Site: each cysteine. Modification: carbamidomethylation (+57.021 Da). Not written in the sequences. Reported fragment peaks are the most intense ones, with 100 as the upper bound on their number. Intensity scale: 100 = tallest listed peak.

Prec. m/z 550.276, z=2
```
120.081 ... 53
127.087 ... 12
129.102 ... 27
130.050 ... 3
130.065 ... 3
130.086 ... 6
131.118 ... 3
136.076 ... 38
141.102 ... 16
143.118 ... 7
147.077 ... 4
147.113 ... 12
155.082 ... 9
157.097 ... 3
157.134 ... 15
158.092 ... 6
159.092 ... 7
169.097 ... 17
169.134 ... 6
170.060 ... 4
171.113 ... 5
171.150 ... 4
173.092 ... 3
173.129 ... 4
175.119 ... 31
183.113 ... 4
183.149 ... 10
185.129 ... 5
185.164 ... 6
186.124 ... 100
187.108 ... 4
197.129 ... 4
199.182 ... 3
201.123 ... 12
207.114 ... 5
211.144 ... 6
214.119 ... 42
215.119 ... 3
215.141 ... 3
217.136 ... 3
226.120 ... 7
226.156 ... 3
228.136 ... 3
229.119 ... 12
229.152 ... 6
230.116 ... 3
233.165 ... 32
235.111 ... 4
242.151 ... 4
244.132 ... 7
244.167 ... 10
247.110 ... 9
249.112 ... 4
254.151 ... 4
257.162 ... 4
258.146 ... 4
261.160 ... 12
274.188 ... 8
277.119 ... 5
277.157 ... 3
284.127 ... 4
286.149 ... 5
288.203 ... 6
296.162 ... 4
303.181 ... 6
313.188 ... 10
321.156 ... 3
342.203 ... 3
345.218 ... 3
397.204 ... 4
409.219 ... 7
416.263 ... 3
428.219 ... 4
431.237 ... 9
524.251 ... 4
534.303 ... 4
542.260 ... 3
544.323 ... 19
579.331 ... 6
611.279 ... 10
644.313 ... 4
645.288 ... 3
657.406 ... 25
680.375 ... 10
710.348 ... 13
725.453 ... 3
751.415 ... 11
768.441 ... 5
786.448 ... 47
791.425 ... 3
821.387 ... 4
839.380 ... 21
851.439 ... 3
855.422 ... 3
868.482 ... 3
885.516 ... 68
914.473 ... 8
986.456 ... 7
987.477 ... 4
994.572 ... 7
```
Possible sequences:
  LFEVSDAYR - 99%
Molecular formula: C50H74N12O16 | Matched intensity: 22% | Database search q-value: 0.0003
Peak labels: 120.081 = immonium F | 136.076 = immonium Y | 233.165 = a2 | 175.119 = y1 | 710.348 = y6 | 261.160 = b2 | 611.279 = y5 | 409.219 = y3 | 986.456 = y8 | 158.092 = y1-17 | 821.387 = y7-18 | 524.251 = y4 | 321.156 = y2-17

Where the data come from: Sample from Sporothrix sp. EVs lyophilized, bead-lysed in 8 M urea, reduced (DTT), alkylated (iodoacetamide), trypsin-digested, stage-tip desalted; nanoLC C18 90-min gradient on Orbitrap Exploris 480, DDA with HCD. The digesting enzyme was trypsin. Instrument: Orbitrap Exploris 480, HCD.